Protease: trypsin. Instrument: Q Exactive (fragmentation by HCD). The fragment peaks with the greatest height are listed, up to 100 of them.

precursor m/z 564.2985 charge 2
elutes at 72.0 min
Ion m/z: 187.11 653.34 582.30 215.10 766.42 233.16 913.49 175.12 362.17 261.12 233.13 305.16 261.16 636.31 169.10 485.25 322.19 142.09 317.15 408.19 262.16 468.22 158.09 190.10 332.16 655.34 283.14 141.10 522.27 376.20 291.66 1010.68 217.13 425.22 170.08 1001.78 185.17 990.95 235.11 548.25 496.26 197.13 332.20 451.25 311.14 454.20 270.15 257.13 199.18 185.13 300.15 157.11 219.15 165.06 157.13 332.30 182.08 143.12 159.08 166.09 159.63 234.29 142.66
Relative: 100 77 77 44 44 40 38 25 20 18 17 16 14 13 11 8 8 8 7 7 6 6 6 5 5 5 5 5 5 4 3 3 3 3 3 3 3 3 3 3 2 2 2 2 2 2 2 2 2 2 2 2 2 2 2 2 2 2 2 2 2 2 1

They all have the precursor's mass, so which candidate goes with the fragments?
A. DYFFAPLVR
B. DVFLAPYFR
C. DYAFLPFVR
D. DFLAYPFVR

DVFLAPYFR, candidate B.

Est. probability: 0.99
Ion assignments: 175.12 = y_1, 322.19 = y_2, 485.25 = y_3, 582.30 = y_4, 291.66 = y_4++, 653.34 = y_5, 766.42 = y_6, 913.49 = y_7, 215.10 = b_2, 362.17 = b_3, 157.11 = y_1-H2O, 158.09 = y_1-NH3, 305.16 = y_2-NH3, 468.22 = y_3-NH3, 283.14 = y_4-NH3++, 636.31 = y_5-NH3, 187.11 = a_2, 141.10 = AP-CO internal, 157.13 = LA-CO internal, 169.10 = AP internal, 185.13 = LA internal, 233.13 = PY-CO internal, 233.16 = FL-CO internal, 261.12 = PY internal, 261.16 = FL internal, 311.14 = YF internal, 332.16 = APY internal, 332.20 = FLA internal, 408.19 = PYF internal